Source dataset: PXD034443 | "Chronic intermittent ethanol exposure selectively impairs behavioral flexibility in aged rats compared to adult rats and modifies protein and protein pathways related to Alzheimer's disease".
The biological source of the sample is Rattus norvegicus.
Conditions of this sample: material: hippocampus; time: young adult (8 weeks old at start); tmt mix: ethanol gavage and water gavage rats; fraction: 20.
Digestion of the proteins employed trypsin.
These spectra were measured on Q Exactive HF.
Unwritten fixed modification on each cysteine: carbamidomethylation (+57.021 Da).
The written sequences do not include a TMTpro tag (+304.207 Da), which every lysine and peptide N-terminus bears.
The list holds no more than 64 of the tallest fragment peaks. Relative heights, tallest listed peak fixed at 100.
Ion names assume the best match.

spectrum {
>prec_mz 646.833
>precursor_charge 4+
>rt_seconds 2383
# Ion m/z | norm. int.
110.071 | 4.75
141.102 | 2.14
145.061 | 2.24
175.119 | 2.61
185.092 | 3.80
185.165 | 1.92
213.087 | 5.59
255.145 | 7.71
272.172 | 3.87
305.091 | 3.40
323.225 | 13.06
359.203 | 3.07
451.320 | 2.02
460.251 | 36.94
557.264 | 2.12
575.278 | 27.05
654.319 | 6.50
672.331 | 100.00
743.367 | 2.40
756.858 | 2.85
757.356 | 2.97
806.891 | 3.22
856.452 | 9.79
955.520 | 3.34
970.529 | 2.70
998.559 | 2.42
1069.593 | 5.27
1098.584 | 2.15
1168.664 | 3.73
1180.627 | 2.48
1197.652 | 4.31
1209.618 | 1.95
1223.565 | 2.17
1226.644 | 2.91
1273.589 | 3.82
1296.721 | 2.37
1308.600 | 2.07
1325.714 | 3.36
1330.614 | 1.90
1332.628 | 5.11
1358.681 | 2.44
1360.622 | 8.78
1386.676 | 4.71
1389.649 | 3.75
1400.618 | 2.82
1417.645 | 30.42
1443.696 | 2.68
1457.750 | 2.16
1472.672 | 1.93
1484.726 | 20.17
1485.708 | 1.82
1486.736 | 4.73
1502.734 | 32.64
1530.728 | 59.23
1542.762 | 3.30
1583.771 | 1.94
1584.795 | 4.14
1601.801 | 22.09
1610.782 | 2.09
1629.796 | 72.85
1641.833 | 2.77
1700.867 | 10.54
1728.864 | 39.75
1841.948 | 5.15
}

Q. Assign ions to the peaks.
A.
y1+: 175.119
y2+: 272.172
y3+: 359.203
y4+: 460.251
y5+: 575.278
y6+: 672.331
y7+: 743.367
y8+: 856.452
y9+: 955.520
b9+: 1223.565
b10+: 1360.622
b11+: 1417.645
b12+: 1530.728
b13+: 1629.796
b14+: 1728.864
b15+: 1841.948
y2-NH3+: 255.145
y5-H2O+: 557.264
y6-H2O+: 654.319
b11-NH3+: 1400.618
b12-H2O++: 756.858
b12-NH3++: 757.356
b13-NH3++: 806.891
a10+: 1332.628
a11+: 1389.649
a12+: 1502.734
a13+: 1601.801
a14+: 1700.867
internal SP: 185.092
internal PD: 213.087
imm H: 110.071

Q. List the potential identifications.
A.
1) SGCQQAASEHGLVVIAPDTSPR (secure)

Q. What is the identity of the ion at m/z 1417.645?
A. The ion b11+ gives the peak at m/z 1417.645; it corresponds to the first 11 residues (SGCQQAASEHG), charge 1+.

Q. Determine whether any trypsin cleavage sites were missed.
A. No missed sites.